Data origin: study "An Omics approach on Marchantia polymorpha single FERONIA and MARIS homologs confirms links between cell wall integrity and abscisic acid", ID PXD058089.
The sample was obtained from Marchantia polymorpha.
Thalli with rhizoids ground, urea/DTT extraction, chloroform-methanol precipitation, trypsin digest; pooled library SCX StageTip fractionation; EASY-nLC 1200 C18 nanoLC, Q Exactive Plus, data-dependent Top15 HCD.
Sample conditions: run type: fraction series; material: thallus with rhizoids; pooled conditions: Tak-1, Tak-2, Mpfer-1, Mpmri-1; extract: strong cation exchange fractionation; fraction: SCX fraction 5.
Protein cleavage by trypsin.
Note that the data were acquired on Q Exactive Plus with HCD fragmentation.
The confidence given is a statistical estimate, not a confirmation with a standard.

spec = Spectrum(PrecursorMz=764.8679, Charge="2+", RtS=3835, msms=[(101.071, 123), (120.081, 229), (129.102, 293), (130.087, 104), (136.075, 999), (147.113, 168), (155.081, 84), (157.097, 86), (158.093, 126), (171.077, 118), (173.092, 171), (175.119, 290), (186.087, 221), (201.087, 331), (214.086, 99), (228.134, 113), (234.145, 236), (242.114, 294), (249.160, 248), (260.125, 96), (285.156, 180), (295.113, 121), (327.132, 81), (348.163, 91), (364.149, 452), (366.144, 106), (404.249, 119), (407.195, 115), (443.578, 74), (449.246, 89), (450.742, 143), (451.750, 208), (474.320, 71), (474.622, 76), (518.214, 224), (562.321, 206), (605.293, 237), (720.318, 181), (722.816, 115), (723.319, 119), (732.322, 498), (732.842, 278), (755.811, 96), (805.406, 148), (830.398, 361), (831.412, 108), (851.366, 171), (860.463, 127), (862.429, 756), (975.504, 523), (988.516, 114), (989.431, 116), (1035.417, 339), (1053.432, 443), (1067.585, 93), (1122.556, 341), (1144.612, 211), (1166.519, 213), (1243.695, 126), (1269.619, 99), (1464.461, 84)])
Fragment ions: 120.081 imm F | 129.102 y1-H2O | 130.087 y1-NH3 | 147.113 y1 | 171.077 b2-H2O | 234.145 y2 | 242.114 b3-H2O | 260.125 b3 | 285.156 internal LGN | 404.249 y4 | 407.195 b4 | 562.321 y6 | 805.406 y8 | 862.429 y9 | 975.504 y10 | 1122.556 y11 | 1269.619 y12
Top candidate: STAFM(ox)LGNEGTGLSK - almost certain
Modifications: oxidation on M5
Theoretical neutral mass: 1527.7239 Da
Cleavages seen: 9 of 14
Residues whose order the peaks leave open: S1-A3, N8-E9, G10-T11, G12-L13